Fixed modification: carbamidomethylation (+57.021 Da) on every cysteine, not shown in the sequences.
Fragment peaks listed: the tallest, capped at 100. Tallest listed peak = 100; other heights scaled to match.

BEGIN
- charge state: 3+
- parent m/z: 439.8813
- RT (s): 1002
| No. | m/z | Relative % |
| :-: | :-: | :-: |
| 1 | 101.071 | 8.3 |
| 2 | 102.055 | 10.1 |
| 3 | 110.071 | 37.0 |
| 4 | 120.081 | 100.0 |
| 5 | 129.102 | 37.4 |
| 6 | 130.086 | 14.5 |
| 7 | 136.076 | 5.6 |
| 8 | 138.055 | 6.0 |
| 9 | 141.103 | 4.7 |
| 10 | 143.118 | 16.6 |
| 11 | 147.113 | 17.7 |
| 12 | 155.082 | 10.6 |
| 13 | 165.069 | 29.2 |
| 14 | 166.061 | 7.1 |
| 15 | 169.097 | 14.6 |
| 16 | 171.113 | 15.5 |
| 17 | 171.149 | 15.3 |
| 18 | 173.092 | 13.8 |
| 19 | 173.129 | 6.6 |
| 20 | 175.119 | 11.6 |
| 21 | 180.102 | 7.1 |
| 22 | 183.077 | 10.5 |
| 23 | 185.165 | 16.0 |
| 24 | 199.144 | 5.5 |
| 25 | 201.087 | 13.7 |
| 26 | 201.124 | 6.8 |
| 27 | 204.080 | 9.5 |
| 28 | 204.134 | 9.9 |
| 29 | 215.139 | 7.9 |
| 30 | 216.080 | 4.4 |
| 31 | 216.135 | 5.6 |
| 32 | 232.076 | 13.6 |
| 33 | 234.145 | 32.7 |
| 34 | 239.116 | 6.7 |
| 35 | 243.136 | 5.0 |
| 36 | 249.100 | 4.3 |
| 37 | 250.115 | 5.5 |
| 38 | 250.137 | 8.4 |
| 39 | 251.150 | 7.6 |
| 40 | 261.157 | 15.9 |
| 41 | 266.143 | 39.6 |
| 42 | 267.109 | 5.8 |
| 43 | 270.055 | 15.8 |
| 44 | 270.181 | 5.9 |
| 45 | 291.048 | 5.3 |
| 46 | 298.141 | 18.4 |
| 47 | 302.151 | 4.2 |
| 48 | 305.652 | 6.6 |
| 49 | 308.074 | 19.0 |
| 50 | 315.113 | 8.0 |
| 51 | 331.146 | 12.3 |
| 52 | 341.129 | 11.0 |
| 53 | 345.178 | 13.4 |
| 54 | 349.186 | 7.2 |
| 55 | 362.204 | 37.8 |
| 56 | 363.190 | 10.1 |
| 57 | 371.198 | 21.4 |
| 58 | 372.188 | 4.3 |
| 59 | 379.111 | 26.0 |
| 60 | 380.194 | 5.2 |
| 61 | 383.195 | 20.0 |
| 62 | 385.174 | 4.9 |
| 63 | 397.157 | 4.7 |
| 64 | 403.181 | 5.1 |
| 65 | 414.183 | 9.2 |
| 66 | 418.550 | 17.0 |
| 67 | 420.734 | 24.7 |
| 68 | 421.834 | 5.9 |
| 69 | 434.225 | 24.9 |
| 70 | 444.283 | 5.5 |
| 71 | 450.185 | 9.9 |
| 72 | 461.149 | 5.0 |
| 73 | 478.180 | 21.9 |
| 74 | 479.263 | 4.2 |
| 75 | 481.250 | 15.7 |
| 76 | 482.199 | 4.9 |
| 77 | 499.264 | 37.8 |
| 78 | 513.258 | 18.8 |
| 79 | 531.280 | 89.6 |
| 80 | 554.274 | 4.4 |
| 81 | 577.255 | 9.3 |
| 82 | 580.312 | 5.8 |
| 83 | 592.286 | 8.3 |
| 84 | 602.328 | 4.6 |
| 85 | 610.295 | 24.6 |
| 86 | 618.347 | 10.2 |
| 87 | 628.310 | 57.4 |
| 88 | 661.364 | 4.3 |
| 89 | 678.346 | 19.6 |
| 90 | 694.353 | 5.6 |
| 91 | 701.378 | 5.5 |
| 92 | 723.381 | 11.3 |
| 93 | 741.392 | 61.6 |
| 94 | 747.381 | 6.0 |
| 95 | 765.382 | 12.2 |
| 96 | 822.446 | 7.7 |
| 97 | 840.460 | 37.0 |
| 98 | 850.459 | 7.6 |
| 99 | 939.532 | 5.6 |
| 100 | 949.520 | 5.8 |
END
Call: M[Oxidation]CAVVIEHTGGK - 0.99
PTMs: oxidation on M1; Elemental formula: C54H92N16O18S2; Bonds covered: 10 of 11; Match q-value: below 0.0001; Order not fixed by the main ion series: M1-C2
Annotated peaks: 147.113 y1, 204.134 y2, 261.157 y3, 362.204 y4, 499.264 y5, 250.137 y5 2+, 628.310 y6, 741.392 y7, 371.198 y7 2+, 840.460 y8, 420.734 y8 2+, 939.532 y9, 308.074 b2, 379.111 b3, 478.180 b4, 577.255 b5, 129.102 y1-H2O, 130.086 y1-NH3, 345.178 y4-NH3, 173.092 y4-NH3 2+, 481.250 y5-H2O, 610.295 y6-H2O, 305.652 y6-H2O 2+, 723.381 y7-H2O, 822.446 y8-H2O, 315.113 b3-CH4SO, 414.183 b4-CH4SO, 450.185 a4, 418.550 precursor-CH4SO 3+, 270.181 int(AVV), 331.146 int(CAV), 380.194 int(IEH), 479.263 int(VIEH), 102.055 immonium E, 110.071 immonium H
Looks chimeric with: EAFPAESK (2+, m/z 439.72): 201.087 b2, 234.145 y2, 363.190 y3, 434.225 y4, 531.280 y5, 678.346 y6

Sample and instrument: This sample is of Toxoplasma gondii ME49 origin. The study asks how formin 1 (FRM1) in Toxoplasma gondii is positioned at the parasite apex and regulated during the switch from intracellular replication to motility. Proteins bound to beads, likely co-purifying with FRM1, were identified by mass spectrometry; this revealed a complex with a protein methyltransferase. Experimental condition: strain: ME49; extract: in-gel tryptic digest. The proteins were cleaved with trypsin. Recorded on Orbitrap Eclipse.